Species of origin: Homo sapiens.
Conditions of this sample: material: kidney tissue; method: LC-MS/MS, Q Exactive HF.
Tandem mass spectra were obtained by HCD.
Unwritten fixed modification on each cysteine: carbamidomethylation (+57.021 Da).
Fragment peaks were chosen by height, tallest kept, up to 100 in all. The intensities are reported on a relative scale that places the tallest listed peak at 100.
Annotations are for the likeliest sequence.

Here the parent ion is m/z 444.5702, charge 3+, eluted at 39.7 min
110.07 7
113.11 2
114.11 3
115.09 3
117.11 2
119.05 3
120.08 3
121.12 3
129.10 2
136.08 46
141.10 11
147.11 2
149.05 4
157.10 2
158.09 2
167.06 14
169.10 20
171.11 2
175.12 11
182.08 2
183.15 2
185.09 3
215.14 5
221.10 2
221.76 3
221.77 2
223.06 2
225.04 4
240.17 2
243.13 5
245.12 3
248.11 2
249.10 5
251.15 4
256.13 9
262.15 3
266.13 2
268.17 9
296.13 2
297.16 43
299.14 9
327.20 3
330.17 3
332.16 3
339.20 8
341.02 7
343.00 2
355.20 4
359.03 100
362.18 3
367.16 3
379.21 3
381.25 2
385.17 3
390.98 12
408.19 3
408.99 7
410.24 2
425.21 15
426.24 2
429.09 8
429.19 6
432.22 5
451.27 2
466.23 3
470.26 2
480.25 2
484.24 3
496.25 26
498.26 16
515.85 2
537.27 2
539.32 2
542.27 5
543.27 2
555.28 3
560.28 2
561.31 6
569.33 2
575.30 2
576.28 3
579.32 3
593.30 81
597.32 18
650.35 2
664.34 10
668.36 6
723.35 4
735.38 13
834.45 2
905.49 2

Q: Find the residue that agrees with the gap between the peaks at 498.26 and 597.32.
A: Gap: 99.06 | Match: valine (V) | Residue mass: 99.07

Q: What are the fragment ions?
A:
175.12 y1
262.15 y2
425.21 y3
496.25 y4
593.30 y5
297.16 y5²⁺
664.34 y6
735.38 y7
834.45 y8
905.49 y9
243.13 b2
330.17 b3
498.26 b5
597.32 b6
668.36 b7
158.09 y1-NH3
245.12 y2-NH3
408.19 y3-NH3
575.30 y5-H2O
576.28 y5-NH3
480.25 b5-H2O
579.32 b6-H2O
650.35 b7-H2O
215.14 a2
470.26 a5
569.33 a6
141.10 int PA-CO
157.10 int SP-CO
169.10 int PA
171.11 int AV
185.09 int SP
256.13 int SPA
268.17 int PAV
332.16 int PAY
339.20 int PAVA
355.20 int SPAV
385.17 int ESPA
410.24 int PAVAA
136.08 imm. Y

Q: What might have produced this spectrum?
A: IESPAVAAPAYSR
Estimated confidence: 0.99
Other candidates: n/a

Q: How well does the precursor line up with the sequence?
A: Theory gives m/z 444.5700; the error is then +0.5 ppm.

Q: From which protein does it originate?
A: Heat shock protein beta-1 (HSPB1, P04792), residues 63 to 75.

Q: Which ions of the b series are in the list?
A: b2, b3, b5, b6 and b7.